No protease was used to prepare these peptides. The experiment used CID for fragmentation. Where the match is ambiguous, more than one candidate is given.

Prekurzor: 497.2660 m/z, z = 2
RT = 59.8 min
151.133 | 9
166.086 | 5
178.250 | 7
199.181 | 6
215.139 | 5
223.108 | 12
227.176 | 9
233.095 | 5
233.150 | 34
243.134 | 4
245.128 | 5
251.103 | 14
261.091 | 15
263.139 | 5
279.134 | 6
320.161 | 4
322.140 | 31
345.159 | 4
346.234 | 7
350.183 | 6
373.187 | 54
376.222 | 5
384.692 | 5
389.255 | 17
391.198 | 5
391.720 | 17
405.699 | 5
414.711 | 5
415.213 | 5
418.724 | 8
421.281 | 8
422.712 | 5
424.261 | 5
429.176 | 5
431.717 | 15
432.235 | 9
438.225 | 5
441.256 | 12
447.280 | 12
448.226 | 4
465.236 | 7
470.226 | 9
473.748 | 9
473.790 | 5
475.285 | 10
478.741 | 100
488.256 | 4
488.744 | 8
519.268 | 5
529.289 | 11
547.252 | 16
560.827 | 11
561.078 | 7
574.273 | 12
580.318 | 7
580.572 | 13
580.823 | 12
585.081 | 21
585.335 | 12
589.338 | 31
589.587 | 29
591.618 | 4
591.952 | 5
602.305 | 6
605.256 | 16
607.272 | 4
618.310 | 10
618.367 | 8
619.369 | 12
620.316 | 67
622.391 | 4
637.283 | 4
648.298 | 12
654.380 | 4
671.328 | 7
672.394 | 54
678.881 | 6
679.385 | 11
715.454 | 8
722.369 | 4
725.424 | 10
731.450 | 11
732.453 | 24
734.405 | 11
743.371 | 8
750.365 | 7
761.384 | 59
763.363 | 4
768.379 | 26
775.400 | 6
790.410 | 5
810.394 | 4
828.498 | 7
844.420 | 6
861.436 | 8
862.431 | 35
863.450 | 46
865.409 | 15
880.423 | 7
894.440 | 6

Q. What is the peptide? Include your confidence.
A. SYAPQTITI
Confidence: very strong, 99%

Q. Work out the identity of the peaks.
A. 215.139 -> y2-H2O, 223.108 -> a2, 233.095 -> b2-H2O, 233.150 -> y2, 251.103 -> b2, 322.140 -> b3, 346.234 -> y3, 447.280 -> y4, 488.256 -> precursor-H2O++, 547.252 -> b5, 648.298 -> b6, 654.380 -> y6-H2O, 672.394 -> y6, 725.424 -> y7-H2O, 743.371 -> b7-H2O, 761.384 -> b7, 844.420 -> b8-H2O, 862.431 -> b8

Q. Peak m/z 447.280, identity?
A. m/z 447.280, ion y4, the last 4 residues (TITI), charge 1+.